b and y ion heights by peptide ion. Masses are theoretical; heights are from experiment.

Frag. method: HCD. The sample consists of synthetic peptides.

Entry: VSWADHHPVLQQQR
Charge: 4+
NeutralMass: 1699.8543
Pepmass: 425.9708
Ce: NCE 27
mz: [175.119, 187.108, 216.122, 280.151, 303.178, 336.693, 343.835, 373.187, 417.188, 419.886, 424.216, 431.236, 434.754, 443.565, 444.224, 465.714, 503.283, 505.592, 515.249, 534.603, 559.295, 571.791, 629.326, 635.820, 664.845, 672.379, 696.310, 757.884, 771.447, 833.369, 868.500, 930.422, 1005.559, 1029.490, 1142.574]
intensity: [27, 26, 3, 2, 61, 5, 4, 1, 11, 1, 2, 100, 21, 3, 3, 40, 9, 13, 93, 37, 42, 57, 13, 22, 47, 31, 4, 2, 4, 23, 26, 5, 3, 3, 2]
ann: ["y1", "b2", "y3(2+)", "y4(2+)", "y2", "y5(2+)", "b9(3+)", "b3", "b7(2+)", "y10(3+)", "b11(3+)", "y3", "y7(2+)", "y11(3+)", "b4", "b8(2+)", "y8(2+)", "y12(3+)", "b9(2+)", "y13(3+)", "y4", "b10(2+)", "y10(2+)", "b11(2+)", "y11(2+)", "y5", "b6", "y12(2+)", "y6", "b7", "y7", "b8", "y8", "b9", "b10"]

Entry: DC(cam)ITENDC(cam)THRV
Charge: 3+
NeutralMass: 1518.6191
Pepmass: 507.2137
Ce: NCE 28
mz: [118.086, 274.187, 276.065, 336.666, 389.149, 394.179, 411.246, 451.201, 490.197, 512.294, 515.722, 566.246, 622.788, 672.325, 702.803, 787.352, 901.394, 1030.437, 1131.485]
intensity: [2, 4, 42, 3, 3, 2, 4, 10, 2, 6, 16, 100, 81, 5, 1, 3, 8, 4, 2]
ann: ["y1", "y2", "b2", "y5(2+)", "b3", "y6(2+)", "y3", "y7(2+)", "b4", "y4", "y8(2+)", "y9(2+)", "y10(2+)", "y5", "y11(2+)", "y6", "y7", "y8", "y9"]

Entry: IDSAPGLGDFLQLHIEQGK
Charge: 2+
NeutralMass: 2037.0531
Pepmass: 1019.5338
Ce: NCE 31
mz: [147.113, 204.134, 229.118, 316.150, 332.193, 387.187, 461.235, 541.262, 574.320, 606.840, 654.346, 692.865, 711.367, 711.378, 749.407, 777.917, 824.462, 826.444, 861.962, 905.478, 952.521, 1065.605, 1212.674, 1327.689, 1327.700, 1384.722, 1464.748, 1497.806, 1554.828, 1651.880]
intensity: [1, 6, 9, 13, 7, 3, 14, 3, 10, 1, 3, 1, 21, 21, 4, 4, 11, 100, 8, 4, 10, 8, 13, 6, 6, 21, 2, 4, 5, 19]
ann: ["y1", "y2", "b2", "b3", "y3", "b4", "y4", "b6", "y5", "y10(2+)", "b7", "y12(2+)", "b8", "y6", "y13(2+)", "y14(2+)", "y7", "y15(2+)", "y16(2+)", "y17(2+)", "y8", "y9", "y10", "b13", "y11", "y12", "b14", "y13", "y14", "y15"]

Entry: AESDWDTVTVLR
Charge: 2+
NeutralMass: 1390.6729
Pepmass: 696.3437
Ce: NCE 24
mz: [175.119, 201.087, 288.119, 288.203, 387.271, 403.146, 488.319, 495.274, 552.788, 587.388, 589.225, 596.304, 660.825, 688.435, 704.252, 803.462, 805.300, 904.368, 989.541, 1005.416, 1104.568, 1191.600, 1217.568, 1320.643]
intensity: [14, 89, 18, 25, 16, 27, 63, 13, 1, 30, 20, 12, 3, 52, 11, 100, 6, 5, 53, 1, 24, 75, 1, 1]
ann: ["y1", "b2", "b3", "y2", "y3", "b4", "y4", "y8(2+)", "y9(2+)", "y5", "b5", "y10(2+)", "y11(2+)", "y6", "b6", "y7", "b7", "b8", "y8", "b9", "y9", "y10", "b11", "y11"]

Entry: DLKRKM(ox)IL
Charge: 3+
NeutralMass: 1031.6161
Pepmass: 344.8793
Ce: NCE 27
mz: [132.102, 229.118, 245.186, 321.208, 338.712, 394.726, 402.760, 451.268, 459.302, 513.314, 520.316, 641.409, 676.417, 788.445, 804.512]
intensity: [72, 7, 6, 8, 5, 26, 100, 32, 30, 3, 2, 10, 2, 4, 2]
ann: ["y1", "b2", "y2", "b5(2+)", "y5(2+)", "b6(2+)", "y6(2+)", "b7(2+)", "y7(2+)", "b4", "y4", "b5", "y5", "b6", "y6"]

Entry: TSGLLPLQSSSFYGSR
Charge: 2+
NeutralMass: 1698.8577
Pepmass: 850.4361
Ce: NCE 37
mz: [175.119, 189.087, 246.108, 262.151, 319.172, 359.193, 472.277, 482.236, 569.329, 614.801, 629.304, 671.344, 716.336, 803.368, 890.400, 1018.459, 1131.543, 1228.596, 1341.680, 1454.764, 1511.785]
intensity: [6, 6, 37, 1, 5, 17, 3, 5, 1, 2, 4, 1, 5, 8, 21, 18, 10, 100, 8, 1, 1]
ann: ["y1", "b2", "b3", "y2", "y3", "b4", "b5", "y4", "b6", "y11(2+)", "y5", "y12(2+)", "y6", "y7", "y8", "y9", "y10", "y11", "y12", "y13", "y14"]

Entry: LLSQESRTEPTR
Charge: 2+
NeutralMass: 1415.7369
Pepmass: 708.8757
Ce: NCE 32
mz: [175.119, 227.175, 314.207, 373.219, 423.725, 502.262, 552.276, 595.792, 603.310, 652.334, 814.442, 846.443, 915.489, 1044.532, 1242.632]
intensity: [51, 22, 4, 100, 35, 9, 4, 11, 13, 9, 7, 4, 9, 71, 16]
ann: ["y1", "b2", "b3", "y3", "y7(2+)", "y4", "y9(2+)", "y10(2+)", "y5", "y11(2+)", "b7", "y7", "b8", "b9", "b11"]

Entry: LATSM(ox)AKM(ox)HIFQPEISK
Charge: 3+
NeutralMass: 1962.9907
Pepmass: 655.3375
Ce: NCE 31
mz: [147.113, 185.128, 234.145, 286.176, 347.229, 502.239, 558.781, 573.324, 687.366, 696.344, 701.383, 722.884, 809.392, 839.918, 848.451, 890.442, 925.961, 961.535]
intensity: [43, 77, 54, 8, 30, 40, 14, 87, 10, 16, 27, 16, 15, 33, 100, 78, 33, 29]
ann: ["y1", "b2", "y2", "b3", "y3", "b9(2+)", "b10(2+)", "y5", "y11(2+)", "b12(2+)", "y6", "y12(2+)", "b14(2+)", "y14(2+)", "y7", "y15(2+)", "y16(2+)", "y8"]

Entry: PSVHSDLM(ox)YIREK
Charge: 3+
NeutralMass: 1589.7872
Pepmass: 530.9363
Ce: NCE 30
mz: [147.113, 185.092, 273.174, 276.155, 312.143, 368.685, 421.219, 428.223, 432.257, 442.203, 484.765, 545.341, 585.795, 623.278, 654.324, 658.327, 703.858, 708.404, 722.848, 736.362, 747.375, 1170.582]
intensity: [52, 46, 9, 8, 52, 37, 21, 20, 38, 33, 30, 46, 20, 47, 94, 8, 41, 100, 8, 27, 95, 11]
ann: ["y1", "b2", "y4(2+)", "y2", "b6(2+)", "b7(2+)", "b4", "y6(2+)", "y3", "b8(2+)", "y7(2+)", "y4", "y9(2+)", "b6", "y10(2+)", "b11(2+)", "y11(2+)", "y5", "b12(2+)", "b7", "y12(2+)", "y9"]

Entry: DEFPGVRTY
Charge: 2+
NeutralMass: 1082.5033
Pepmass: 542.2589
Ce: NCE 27
mz: [182.081, 245.077, 283.129, 346.690, 392.145, 420.224, 439.230, 451.722, 489.198, 538.298, 546.219, 595.320, 645.288, 692.373, 801.389, 839.441, 902.437, 968.484]
intensity: [2, 52, 1, 43, 6, 21, 3, 1, 1, 2, 1, 12, 1, 100, 1, 11, 1, 1]
ann: ["y1", "b2", "y2", "y6(2+)", "b3", "y7(2+)", "y3", "b8(2+)", "b4", "y4", "b5", "y5", "b6", "y6", "b7", "y7", "b8", "y8"]

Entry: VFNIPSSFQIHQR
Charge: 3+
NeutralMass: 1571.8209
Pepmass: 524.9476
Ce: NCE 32
mz: [175.119, 220.622, 247.144, 303.178, 341.193, 361.187, 414.727, 440.236, 458.243, 474.271, 501.759, 550.286, 553.320, 606.828, 663.849, 681.379, 737.383, 828.448, 915.480, 1002.512, 1099.564]
intensity: [7, 1, 25, 11, 1, 34, 2, 21, 10, 2, 14, 100, 15, 6, 1, 14, 1, 10, 16, 22, 39]
ann: ["y1", "y3(2+)", "b2", "y2", "y5(2+)", "b3", "y6(2+)", "y3", "y7(2+)", "b4", "y8(2+)", "y9(2+)", "y4", "y10(2+)", "y11(2+)", "y5", "y12(2+)", "y6", "y7", "y8", "y9"]

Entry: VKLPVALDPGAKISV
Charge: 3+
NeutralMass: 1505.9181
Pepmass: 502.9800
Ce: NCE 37
mz: [118.086, 205.118, 228.171, 318.202, 336.208, 341.255, 393.721, 438.307, 446.297, 467.292, 517.334, 574.356, 608.413, 671.409, 695.427, 721.497, 786.436, 836.524, 899.520]
intensity: [11, 17, 19, 3, 100, 15, 2, 6, 12, 44, 8, 30, 29, 58, 1, 3, 4, 6, 1]
ann: ["y1", "y2", "b2", "y3", "y7(2+)", "b3", "y8(2+)", "b4", "y4", "b9(2+)", "y5", "y6", "b6", "y7", "b14(2+)", "b7", "y8", "b8", "y9"]

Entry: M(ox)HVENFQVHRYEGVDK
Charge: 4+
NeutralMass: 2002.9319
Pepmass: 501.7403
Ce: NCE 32
mz: [147.113, 257.110, 262.140, 285.102, 314.131, 335.170, 368.193, 384.170, 387.666, 410.879, 418.230, 433.722, 451.695, 459.902, 502.251, 513.213, 551.786, 573.953, 615.815, 619.639, 627.255, 689.349, 710.336, 729.341, 746.371, 774.324, 810.892, 902.383, 1003.496]
intensity: [24, 3, 15, 15, 3, 4, 2, 15, 6, 2, 8, 7, 2, 4, 100, 10, 60, 8, 18, 7, 35, 5, 6, 2, 8, 11, 3, 6, 2]
ann: ["y1", "b4(2+)", "y2", "b2", "b5(2+)", "y8(3+)", "y9(3+)", "b3", "b6(2+)", "y10(3+)", "y4", "y7(2+)", "b7(2+)", "y11(3+)", "y8(2+)", "b4", "y9(2+)", "y14(3+)", "y10(2+)", "y15(3+)", "b5", "y11(2+)", "y6", "b11(2+)", "y12(2+)", "b6", "y13(2+)", "b7", "y8"]

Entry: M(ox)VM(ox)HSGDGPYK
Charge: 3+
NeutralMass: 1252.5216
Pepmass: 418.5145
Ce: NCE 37
mz: [147.113, 204.118, 310.176, 394.146, 407.229, 424.157, 430.698, 464.250, 636.299, 723.331, 860.390]
intensity: [100, 11, 48, 8, 32, 7, 12, 77, 41, 51, 8]
ann: ["y1", "y3(2+)", "y2", "b3", "y3", "b8(2+)", "y8(2+)", "y4", "y6", "y7", "y8"]